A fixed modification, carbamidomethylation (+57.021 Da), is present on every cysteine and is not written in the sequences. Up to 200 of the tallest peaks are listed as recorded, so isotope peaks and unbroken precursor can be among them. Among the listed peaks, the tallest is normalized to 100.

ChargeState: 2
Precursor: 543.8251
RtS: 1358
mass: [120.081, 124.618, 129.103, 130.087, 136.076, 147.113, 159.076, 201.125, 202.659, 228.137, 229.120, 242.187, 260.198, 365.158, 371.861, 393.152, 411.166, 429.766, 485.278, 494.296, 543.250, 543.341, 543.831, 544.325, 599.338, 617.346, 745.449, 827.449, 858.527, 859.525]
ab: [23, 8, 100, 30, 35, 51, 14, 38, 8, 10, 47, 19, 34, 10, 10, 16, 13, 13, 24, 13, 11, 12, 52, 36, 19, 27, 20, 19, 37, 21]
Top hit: VELKEVEIK (0.99)
Elemental formula: C49H87N11O16 | Error: +2.2 ppm | Explained intensity: 66% | Backbone bonds with an ion: 7 of 8 | Observed mass: 1085.636 Da
Peak identities:
  129.103 y1-H2O
  130.087 y1-NH3
  147.113 y1
  201.125 a2
  229.120 b2
  242.187 y2-H2O
  260.198 y2
  429.766 y7 2+
  485.278 y8-H2O 2+
  494.296 y8 2+
  599.338 b5
  617.346 y5
  745.449 y6
  827.449 b7
  858.527 y7
  859.525 y7 iso1

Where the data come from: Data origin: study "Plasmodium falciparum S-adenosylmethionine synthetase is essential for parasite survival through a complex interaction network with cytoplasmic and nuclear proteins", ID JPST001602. Enzyme: trypsin. Ion dissociation was performed by HCD.